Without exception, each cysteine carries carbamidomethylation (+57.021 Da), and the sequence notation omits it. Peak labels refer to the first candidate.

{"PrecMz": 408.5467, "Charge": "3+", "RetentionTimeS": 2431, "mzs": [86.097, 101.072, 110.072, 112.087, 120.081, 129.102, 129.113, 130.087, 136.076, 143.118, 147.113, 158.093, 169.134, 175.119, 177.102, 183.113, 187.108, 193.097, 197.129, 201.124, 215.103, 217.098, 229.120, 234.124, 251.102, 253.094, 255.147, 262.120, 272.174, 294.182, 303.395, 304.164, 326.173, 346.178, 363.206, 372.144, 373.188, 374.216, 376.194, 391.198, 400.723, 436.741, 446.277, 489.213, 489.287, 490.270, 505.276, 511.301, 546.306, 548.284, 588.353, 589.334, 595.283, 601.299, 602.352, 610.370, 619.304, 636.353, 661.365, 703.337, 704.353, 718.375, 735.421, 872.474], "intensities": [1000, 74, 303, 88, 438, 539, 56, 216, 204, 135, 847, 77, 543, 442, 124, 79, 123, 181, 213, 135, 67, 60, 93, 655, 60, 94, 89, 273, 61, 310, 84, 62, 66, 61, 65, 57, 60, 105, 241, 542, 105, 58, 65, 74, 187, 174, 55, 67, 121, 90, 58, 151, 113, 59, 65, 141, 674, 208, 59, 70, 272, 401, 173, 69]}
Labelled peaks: 86.097 L/I immonium | 175.119 y1 | 120.081 F immonium | 718.375 y6-NH3 | 110.072 H immonium | 376.194 y3 | 636.353 y5 | 489.287 y4 | 735.421 y6 | 187.108 a2 | 112.087 R-NH3 immonium | 158.093 y1-NH3 | 489.213 b4 | 872.474 y7 | 215.103 b2 | 436.741 y7++ | 129.113 R immonium | 505.276 y8++
Top candidate: VDHHVFISNR
Certainty: 0.99
PTMs: none
Calculated monoisotopic mass: 1222.6207 Da
Mass error: -2.0 ppm
Explained intensity: 33%
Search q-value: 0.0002
Measured neutral mass: 1222.618 Da
Residues the ladder does not order: V1-D2, S8-N9

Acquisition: Species: Homo sapiens. The study examines how H3.3K27M oncohistones drive CREB5/ID1 expression to sustain stem-like states in diffuse intrinsic pontine glioma (DIPG) cells, and how CREB5 works with the chromatin remodeler BRG1. This dataset is an anti-Flag immunoprecipitation mass spectrometry experiment in DIPG cells, comparing a Flag-tagged bait with an empty vector control. The sample was digested using trypsin. Mass spectrometer: Q Exactive HF. Fragmentation method: HCD.